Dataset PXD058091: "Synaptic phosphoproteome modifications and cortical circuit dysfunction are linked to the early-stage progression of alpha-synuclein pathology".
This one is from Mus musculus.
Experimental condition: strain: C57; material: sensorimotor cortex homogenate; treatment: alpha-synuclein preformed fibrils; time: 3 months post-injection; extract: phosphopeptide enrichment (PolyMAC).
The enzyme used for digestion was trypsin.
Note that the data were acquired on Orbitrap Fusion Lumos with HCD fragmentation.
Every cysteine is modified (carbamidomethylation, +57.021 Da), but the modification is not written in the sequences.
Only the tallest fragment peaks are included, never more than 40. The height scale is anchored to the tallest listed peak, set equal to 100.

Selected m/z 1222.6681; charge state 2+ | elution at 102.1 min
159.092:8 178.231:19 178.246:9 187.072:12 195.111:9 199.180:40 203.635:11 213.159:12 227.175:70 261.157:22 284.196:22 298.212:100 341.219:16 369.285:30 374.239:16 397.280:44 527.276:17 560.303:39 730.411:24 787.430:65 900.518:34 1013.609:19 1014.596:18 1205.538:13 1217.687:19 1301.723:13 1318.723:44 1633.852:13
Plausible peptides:
#1 LIAVIGDEDTVTGFLLGGIGELNK [0.99]
Matched intensity: 80%
Cleavages seen: 11 of 23
Protein: V-type proton ATPase subunit F (Atp6v1f, Q9D1K2)
Residues: 7-30
Protein's organism: Mus musculus
Fragment matches:
187.07 → internal-GE
199.18 → a2
213.16 → internal-VI
227.18 → b2
261.16 → y2
284.20 → internal-IAV
298.21 → b3
341.22 → internal-AVIG
369.29 → a4
374.24 → y3
397.28 → b4
560.30 → y5
730.41 → y7
787.43 → y8
900.52 → y9
1217.69 → y12
1318.72 → y13